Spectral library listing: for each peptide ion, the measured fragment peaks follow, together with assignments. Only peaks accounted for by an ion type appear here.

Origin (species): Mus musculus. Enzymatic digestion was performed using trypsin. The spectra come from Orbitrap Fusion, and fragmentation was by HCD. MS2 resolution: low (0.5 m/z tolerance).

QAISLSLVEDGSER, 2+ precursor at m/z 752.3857
• 171.99 → 23 "a(2)";
• 175.16 → 11 "y(1)";
• 182.05 → 16 "b(2)-H2O";
• 200.10 → 40 "b(2)";
• 295.11 → 14 "b(3)-H2O";
• 296.19 → 17 "b(3)-NH3";
• 313.10 → 35 "b(3)";
• 382.13 → 25 "b(4)-H2O";
• 383.08 → 26 "b(4)-NH3";
• 400.25 → 9 "b(4)";
• 448.17 → 37 "y(4)";
• 563.28 → 12 "y(5)";
• 582.21 → 8 "b(6)-H2O";
• 692.24 → 32 "y(6)";
• 693.32 → 14 "y(6) iso1";
• 743.56 → 83 "precursor-H2O 2+";
• 791.31 → 60 "y(7)";
• 792.24 → 15 "y(7) iso1";
• 904.37 → 33 "y(8)";
• 905.44 → 14 "y(8) iso1";
• 991.43 → 100 "y(9)";
• 992.45 → 43 "y(9) iso1";
• 1104.56 → 28 "y(10)";
• 1105.56 → 22 "y(10) iso1";
• 1191.61 → 79 "y(11)";
• 1192.54 → 50 "y(11) iso1";
• 1304.68 → 31 "y(12)";
• 1305.71 → 26 "y(12) iso1"
Confidence: 0.99

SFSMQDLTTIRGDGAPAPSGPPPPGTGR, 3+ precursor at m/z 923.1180
• 207.03 → 25 "a(2)";
• 235.08 → 14 "b(2)";
• 304.17 → 16 "b(3)-H2O";
• 322.20 → 15 "b(3)";
• 341.27 → 16 "y(7) 2+";
• 389.82 → 36 "y(8) 2+";
• 510.37 → 100 "y(11) 2+";
• 584.23 → 21 "y(6)";
• 594.43 → 32 "y(13) 2+";
• 681.39 → 27 "y(7)";
• 682.29 → 13 "y(7) iso1";
• 778.44 → 39 "y(8)";
• 779.40 → 17 "y(8) iso1";
• 822.60 → 14 "y(18) 2+";
• 835.46 → 30 "y(9)";
• 878.94 → 16 "y(19) 2+";
• 929.58 → 25 "y(20) 2+";
• 980.14 → 39 "y(21) 2+";
• 1019.49 → 55 "y(11)";
• 1020.49 → 25 "y(11) iso1";
• 1036.70 → 36 "y(22) 2+";
• 1094.27 → 54 "y(23) 2+";
• 1158.26 → 35 "y(24) 2+";
• 1187.62 → 17 "y(13)";
• 1188.61 → 14 "y(13) iso1";
• 1223.84 → 25 "y(25) 2+";
• 1267.32 → 29 "y(26) 2+";
• 1580.80 → 16 "b(15)";
• 1581.76 → 14 "b(15) iso1"
Confidence: 0.99

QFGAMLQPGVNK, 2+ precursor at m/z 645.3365
• 129.04 → 15 "y(1)-H2O";
• 147.06 → 6 "y(1)";
• 248.06 → 22 "a(2)";
• 259.09 → 15 "b(2)-NH3";
• 261.12 → 21 "y(2)";
• 276.04 → 13 "b(2)";
• 315.20 → 8 "b(3)-H2O";
• 316.04 → 13 "b(3)-NH3";
• 386.11 → 15 "b(4)-H2O";
• 387.14 → 41 "b(4)-NH3";
• 496.22 → 7 "y(5)-H2O";
• 497.24 → 10 "y(5)-NH3";
• 514.25 → 100 "y(5)";
• 515.29 → 26 "y(5) iso1";
• 517.18 → 8 "b(5)-H2O";
• 518.20 → 12 "b(5)-NH3";
• 519.10 → 6 "b(5)-NH3 iso1";
• 625.36 → 21 "y(6)-NH3";
• 636.51 → 40 "precursor-H2O 2+";
• 642.31 → 10 "y(6)";
• 755.43 → 17 "y(7)";
• 756.40 → 8 "y(7) iso1";
• 886.45 → 17 "y(8)";
• 887.50 → 8 "y(8) iso1";
• 1014.50 → 23 "y(10)";
• 1015.50 → 11 "y(10) iso1";
• 1125.54 → 5 "b(11)-H2O"
Confidence: 0.99